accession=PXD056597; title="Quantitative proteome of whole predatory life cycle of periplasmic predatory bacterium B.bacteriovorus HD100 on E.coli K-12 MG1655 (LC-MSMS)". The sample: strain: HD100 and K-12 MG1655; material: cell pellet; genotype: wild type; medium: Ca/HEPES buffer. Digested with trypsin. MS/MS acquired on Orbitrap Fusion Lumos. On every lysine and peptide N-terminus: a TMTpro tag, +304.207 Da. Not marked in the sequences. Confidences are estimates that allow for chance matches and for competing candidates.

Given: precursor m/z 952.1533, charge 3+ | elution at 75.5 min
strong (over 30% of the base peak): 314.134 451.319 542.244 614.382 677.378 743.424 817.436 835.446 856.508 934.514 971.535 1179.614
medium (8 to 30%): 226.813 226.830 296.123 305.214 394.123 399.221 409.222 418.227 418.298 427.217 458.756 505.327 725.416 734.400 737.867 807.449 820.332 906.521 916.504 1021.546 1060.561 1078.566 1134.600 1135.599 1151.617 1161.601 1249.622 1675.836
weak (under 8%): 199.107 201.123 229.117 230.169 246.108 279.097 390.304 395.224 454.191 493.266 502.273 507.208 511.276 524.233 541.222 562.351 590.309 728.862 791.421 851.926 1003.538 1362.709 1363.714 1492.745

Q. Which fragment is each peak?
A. 614.382 = y2, 451.319 = y1, 835.446 = b6, 934.514 = b7, 743.424 = y3, 1179.614 = b10, 314.134 = int. PTD, 542.244 = int. PTDID, 677.378 = b4, 856.508 = y4, 971.535 = y5, 817.436 = b6-H2O, 1021.546 = b8, 1249.622 = y7, 418.298 = b1, 1078.566 = b9, 1161.601 = b10-H2O, 1135.599 = y6 iso1, 734.400 = b5, 1134.600 = y6, 296.123 = int. PTD-H2O, 916.504 = b7-H2O, 394.123 = int. DYD, 1151.617 = a10, 427.217 = int. PTDI, 505.327 = b2, 906.521 = a7, 305.214 = whole tag, 1060.561 = b9-H2O, 807.449 = a6, 1675.836 = y11, 725.416 = y3-H2O, 1003.538 = b8-H2O, 1492.745 = b13, 562.351 = b3, 199.107 = int. TP, 229.117 = int. DI, 279.097 = int. DY, 201.123 = int. TV, 246.108 = int. SGT, 1363.714 = y8 iso1, 390.304 = a1, 1362.709 = y8, 507.208 = int. DIDY

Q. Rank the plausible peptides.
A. LSGDGTVSGTPTDIDYDLEYK
P(correct): 99%

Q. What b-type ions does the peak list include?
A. b1, b2, b3, b4, b5, b6, b7, b8, b9, b10 and b13.

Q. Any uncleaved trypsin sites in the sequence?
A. Zero.

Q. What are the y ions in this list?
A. y1, y2, y3, y4, y5, y6, y7, y8 and y11.

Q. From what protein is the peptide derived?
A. Outer membrane protein beta-barrel domain-containing protein (Bd3061, Q6MIT7), residues 37 to 57.